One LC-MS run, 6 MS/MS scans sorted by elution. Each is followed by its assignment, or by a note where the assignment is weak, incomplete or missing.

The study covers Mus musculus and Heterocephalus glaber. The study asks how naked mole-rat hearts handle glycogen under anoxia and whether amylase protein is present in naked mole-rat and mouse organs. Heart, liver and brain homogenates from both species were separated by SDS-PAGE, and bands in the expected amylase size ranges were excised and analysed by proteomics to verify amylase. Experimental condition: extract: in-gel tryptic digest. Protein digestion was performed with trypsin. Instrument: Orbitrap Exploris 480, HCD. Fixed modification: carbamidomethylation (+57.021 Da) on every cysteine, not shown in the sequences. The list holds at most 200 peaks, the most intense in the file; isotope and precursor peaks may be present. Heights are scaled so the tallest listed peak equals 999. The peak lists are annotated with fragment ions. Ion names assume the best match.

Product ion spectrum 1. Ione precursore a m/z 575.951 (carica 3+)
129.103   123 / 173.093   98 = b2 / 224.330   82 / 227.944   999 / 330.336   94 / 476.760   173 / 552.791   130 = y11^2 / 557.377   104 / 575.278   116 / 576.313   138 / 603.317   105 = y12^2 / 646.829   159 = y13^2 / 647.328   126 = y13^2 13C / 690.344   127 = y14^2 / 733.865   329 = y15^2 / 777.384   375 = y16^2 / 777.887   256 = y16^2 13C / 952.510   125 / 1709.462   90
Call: ATSSSSTSSVSTASRPGR
Match probability: 90%
Modifications: none | Intensity explained: 45% | Bonds covered: 6 of 17 | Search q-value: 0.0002 | Observed mass: 1724.831 Da | Residues the ladder does not order: A1-T2, S8-R18

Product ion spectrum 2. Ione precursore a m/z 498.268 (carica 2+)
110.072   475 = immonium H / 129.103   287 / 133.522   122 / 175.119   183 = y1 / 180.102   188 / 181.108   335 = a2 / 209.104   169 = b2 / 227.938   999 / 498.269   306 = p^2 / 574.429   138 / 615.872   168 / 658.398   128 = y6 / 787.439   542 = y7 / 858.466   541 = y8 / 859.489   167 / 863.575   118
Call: HAEALAVER
Match probability: 99%
Modifications: none | Intensity explained: 55% | Bonds covered: 4 of 8 | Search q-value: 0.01 | Observed mass: 994.521 Da | Residues the ladder does not order: A4-E8

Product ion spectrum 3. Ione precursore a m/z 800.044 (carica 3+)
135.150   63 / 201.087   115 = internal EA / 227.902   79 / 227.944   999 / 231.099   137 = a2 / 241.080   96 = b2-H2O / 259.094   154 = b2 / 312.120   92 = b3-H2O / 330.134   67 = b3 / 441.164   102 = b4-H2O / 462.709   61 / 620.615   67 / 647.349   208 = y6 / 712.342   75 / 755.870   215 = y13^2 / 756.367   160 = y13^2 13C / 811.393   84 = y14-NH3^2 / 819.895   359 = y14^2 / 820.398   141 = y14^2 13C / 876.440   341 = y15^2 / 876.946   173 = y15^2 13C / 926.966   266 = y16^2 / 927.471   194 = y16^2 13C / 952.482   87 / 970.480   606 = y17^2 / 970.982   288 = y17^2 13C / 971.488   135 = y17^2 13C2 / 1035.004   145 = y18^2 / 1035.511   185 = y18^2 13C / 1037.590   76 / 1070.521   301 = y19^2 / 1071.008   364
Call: EEAESTLQSYRQDVDNASLSR
Match probability: 90%
Modifications: none | Intensity explained: 71% | Bonds covered: 8 of 20 | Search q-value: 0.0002 | Observed mass: 2397.110 Da | Residues the ladder does not order: S9-D15, N16-R21

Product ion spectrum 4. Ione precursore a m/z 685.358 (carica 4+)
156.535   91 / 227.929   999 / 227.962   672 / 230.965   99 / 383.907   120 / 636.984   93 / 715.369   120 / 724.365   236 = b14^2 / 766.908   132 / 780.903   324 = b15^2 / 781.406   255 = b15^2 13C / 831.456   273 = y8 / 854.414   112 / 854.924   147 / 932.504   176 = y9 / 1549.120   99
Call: GM[+15.9949]DKILLSSGRDASLM[+15.9949]VTNDGATILK
Match probability: 60%
Other possibilities: something else [40%]
Observed mass: 2737.403 Da

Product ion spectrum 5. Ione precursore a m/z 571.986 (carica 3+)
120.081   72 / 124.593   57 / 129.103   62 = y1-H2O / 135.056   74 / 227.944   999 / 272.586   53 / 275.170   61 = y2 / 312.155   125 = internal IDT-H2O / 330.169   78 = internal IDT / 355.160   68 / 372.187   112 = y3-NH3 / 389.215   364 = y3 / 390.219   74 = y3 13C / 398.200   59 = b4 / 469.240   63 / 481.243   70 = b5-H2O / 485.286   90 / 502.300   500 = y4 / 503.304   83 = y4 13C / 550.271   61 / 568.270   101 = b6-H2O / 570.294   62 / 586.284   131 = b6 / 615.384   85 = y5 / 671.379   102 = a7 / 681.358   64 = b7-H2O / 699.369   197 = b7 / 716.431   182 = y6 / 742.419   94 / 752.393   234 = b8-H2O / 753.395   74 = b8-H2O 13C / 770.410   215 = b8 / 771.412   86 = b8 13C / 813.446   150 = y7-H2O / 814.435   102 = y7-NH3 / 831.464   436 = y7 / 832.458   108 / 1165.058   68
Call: [-17.0265]-QTGKTSIAIDTIINQK
Match probability: 99%
Modifications: cyclisation to pyroglutamate on the N-terminus | Intensity explained: 67% | Bonds covered: 10 of 15 | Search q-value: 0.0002 | Observed mass: 1712.936 Da | Residues the ladder does not order: Q1-K4, T5-S6, Q15-K16

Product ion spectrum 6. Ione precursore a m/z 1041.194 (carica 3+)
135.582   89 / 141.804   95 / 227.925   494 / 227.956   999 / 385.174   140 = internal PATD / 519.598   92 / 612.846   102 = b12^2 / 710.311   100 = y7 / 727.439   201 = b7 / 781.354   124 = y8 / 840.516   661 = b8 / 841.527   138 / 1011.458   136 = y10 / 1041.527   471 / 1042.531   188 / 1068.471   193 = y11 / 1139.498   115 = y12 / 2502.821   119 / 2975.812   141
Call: VSLAEKVIPATDLSEQISTAGTEASGTGNM[+15.9949]K
Match probability: 90%
Modifications: oxidation on M30 | Intensity explained: 39% | Bonds covered: 8 of 30 | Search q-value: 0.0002 | Observed mass: 3120.560 Da | Residues the ladder does not order: V1-V7, P9-D12, L13-T19, T22-E23, S25-K31